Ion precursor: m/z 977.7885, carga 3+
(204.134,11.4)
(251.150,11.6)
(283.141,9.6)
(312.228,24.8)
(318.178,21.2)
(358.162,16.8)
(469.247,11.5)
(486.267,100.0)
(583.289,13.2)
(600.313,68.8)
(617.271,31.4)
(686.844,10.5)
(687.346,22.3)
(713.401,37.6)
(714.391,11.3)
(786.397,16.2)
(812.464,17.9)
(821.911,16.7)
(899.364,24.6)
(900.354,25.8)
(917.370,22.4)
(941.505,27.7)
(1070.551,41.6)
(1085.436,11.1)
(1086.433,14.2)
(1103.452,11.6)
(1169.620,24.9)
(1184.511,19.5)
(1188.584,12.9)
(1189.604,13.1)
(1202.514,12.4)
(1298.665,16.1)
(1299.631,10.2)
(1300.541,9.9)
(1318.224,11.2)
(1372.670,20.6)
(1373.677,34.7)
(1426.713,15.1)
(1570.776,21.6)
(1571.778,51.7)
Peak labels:
y2 +GK: 204.13
y3 +N: 318.18
y5 +PA: 486.27
y6 +N: 600.31
y7 +I: 713.40
y8 +V: 812.46
y9 +E: 941.51
y10 +E: 1070.55
y11 +V: 1169.62
y12 +E: 1298.67
y14 +GA: 1426.71
b5: 617.27
b8 +NGE: 917.37
b9 +W: 1103.45
b10 +V: 1202.51
y5-17: 469.25
y6-17: 583.29
b8-18: 899.36
b8-17: 900.35
b9-18: 1085.44
b9-17: 1086.43
b10-18: 1184.51
b11-17: 1300.54
int(NPA): 283.14
int(EVE): 358.16
Best match: M[Oxidation]QNNINGEWVDSTGAEVEEVINPANGK - near certain, 99%
Mods: oxidation on M1; Elemental formula: C122H191N35O47S; Calculated mass: 2930.3352 Da; Precursor error: +2.9 ppm; Matched intensity: 68%; From protein: Malonate-semialdehyde dehydrogenase (iolA, A0ABN3Z6U2); Protein positions: 9-35; Organism: Bacillus atrophaeus; Measured neutral mass: 2930.344 Da; Stretches of unproven order: M1-I5, N6-E8, D11-T13, G14-A15, P23-A24, G26-K27

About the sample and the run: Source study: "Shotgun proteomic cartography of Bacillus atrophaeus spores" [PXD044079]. In terms of species, the sample is from Bacillus atrophaeus ATCC 9372. The sample: strain: ATCC 9372; material: spores; extract: SDS-PAGE single band, trypsin digest. The proteins were cleaved with trypsin. The measurements were made on Q Exactive HF.